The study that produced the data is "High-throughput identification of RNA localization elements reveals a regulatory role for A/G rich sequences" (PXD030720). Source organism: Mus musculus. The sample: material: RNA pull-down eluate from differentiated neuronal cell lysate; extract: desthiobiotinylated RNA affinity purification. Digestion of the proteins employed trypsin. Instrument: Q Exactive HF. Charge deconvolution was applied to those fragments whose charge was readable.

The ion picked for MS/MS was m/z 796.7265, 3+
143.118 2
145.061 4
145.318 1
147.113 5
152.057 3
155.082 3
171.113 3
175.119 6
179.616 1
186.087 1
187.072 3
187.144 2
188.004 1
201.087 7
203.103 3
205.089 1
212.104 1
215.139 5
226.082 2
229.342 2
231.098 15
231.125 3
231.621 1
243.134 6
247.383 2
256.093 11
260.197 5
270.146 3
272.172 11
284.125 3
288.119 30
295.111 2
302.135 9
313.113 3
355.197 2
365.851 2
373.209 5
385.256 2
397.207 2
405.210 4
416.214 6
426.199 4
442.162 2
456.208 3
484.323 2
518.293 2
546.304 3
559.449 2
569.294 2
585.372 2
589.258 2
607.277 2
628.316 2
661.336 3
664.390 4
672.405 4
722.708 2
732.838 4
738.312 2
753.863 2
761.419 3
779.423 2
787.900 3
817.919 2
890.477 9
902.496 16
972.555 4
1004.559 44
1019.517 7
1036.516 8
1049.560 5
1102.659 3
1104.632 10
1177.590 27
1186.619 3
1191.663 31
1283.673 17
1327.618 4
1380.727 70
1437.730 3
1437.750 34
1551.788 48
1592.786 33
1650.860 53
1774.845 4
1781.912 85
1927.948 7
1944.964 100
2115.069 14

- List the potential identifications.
  GSEGLYMVNGPPHFTESTVLPR [near certain]

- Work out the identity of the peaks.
  * 143.118 = int GL-CO
* 145.061 = b2
* 155.082 = int GP
* 171.113 = int GL
* 175.119 = y1
* 187.072 = int EG
* 203.103 = int TE-CO
* 231.098 = int TE
* 256.093 = b3-H2O
* 272.172 = y2
* 295.111 = int YM
* 313.113 = b4-H2O
* 385.256 = y3
* 426.199 = b5-H2O
* 484.323 = y4
* 585.372 = y5
* 589.258 = b6-H2O
* 607.277 = b6
* 672.405 = y6
* 738.312 = b7
* 902.496 = y8
* 1049.560 = y9
* 1186.619 = y10
* 1283.673 = y11
* 1380.727 = y12
* 1437.750 = y13
* 1551.788 = y14
* 1650.860 = y15
* 1781.912 = y16
* 1927.948 = y17-NH3
* 1944.964 = y17
* 2115.069 = y19